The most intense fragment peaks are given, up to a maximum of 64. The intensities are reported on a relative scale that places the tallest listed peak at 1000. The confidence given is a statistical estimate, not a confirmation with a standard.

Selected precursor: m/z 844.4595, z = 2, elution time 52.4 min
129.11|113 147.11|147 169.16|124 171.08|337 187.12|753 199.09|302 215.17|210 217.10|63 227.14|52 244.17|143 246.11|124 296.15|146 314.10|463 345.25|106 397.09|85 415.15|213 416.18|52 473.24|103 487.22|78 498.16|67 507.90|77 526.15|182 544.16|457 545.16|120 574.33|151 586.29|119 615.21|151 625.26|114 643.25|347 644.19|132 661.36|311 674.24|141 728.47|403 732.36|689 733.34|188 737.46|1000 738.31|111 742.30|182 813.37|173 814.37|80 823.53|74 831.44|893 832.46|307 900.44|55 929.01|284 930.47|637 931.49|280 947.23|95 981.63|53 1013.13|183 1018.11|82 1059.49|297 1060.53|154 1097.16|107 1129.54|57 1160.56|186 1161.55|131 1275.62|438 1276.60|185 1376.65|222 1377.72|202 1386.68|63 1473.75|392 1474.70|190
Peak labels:
129.11	y1-H2O
147.11	y1
187.12	a2
215.17	b2
246.11	y2
345.25	y3
473.24	y4
574.33	y5
661.36	y6
728.47	y14-H2O(2+)
732.36	y7
733.34	y7 isotope
737.46	y14(2+)
813.37	y8-H2O
831.44	y8
832.46	y8 isotope
930.47	y9
931.49	y9 isotope
1059.49	y10
1060.53	y10 isotope
1160.56	y11
1161.55	y11 isotope
1275.62	y12
1276.60	y12 isotope
1376.65	y13
1377.72	y13 isotope
1473.75	y14
1474.70	y14 isotope
Proposed sequence: TLPTDTEVVASTQVVK - 99%
PTMs: none
Monoisotopic mass: 1686.9040 Da
Bonds covered: 14 of 15
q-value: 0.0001

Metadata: The sample is from Xenopus laevis. Sample conditions: material: egg extract; extract: biotinylated H3.3 N-terminal tail peptide pull-down, streptavidin beads. Digest: trypsin. Acquisition: HCD on Orbitrap Fusion. Fragments were measured at unit resolution, so match them within 0.5 m/z.